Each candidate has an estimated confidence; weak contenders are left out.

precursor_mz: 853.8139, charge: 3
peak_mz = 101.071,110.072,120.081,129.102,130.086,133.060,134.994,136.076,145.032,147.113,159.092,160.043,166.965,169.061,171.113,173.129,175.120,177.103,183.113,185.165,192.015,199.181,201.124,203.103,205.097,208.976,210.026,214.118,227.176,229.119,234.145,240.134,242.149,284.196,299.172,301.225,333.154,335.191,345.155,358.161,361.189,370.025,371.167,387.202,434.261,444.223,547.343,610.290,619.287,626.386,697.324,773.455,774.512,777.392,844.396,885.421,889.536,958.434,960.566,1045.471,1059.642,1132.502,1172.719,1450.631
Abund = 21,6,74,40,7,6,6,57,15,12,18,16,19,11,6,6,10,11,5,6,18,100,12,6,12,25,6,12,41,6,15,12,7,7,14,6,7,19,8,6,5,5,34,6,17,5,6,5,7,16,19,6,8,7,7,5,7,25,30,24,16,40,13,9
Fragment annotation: 147.113 -> y1 +K | 234.145 -> y2 +S | 335.191 -> y3 +T | 434.261 -> y4 +V | 547.343 -> y5 +I | 774.512 -> y7 +KV | 889.536 -> y8 +D | 960.566 -> y9 +A | 1059.642 -> y10 +V | 1172.719 -> y11 +L | 227.176 -> b2 +LI | 284.196 -> b3 +G | 129.102 -> y1-H2O | 130.086 -> y1-NH3 | 159.092 -> y3-H2O 2+ | 199.181 -> a2 | 171.113 -> internal-IG | 173.129 -> internal-VT-CO | 177.103 -> internal-FG-CO | 183.113 -> internal-VT-H2O | 201.124 -> internal-VT | 205.097 -> internal-FG | 214.118 -> internal-GVG | 299.172 -> internal-IGQ | 333.154 -> internal-GQF | 361.189 -> internal-FGVG | 101.071 -> Imm-Q | 120.081 -> Imm-F | 136.076 -> Imm-Y
Matches: {"LIGQFGVGFYSAFLVADKVIVTSK": "99%"}
Modifications: none; Formula: C123H191N27O32; Theoretical neutral mass: 2558.4148 Da; Mass error: +2.0 ppm; Share of listed intensity explained: 59%; Backbone bonds with an ion: 12 of 23; Measured neutral mass: 2558.420 Da; Specificity: one end was not made by the enzyme

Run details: Digestion of the proteins employed trypsin. Run on Q Exactive HF.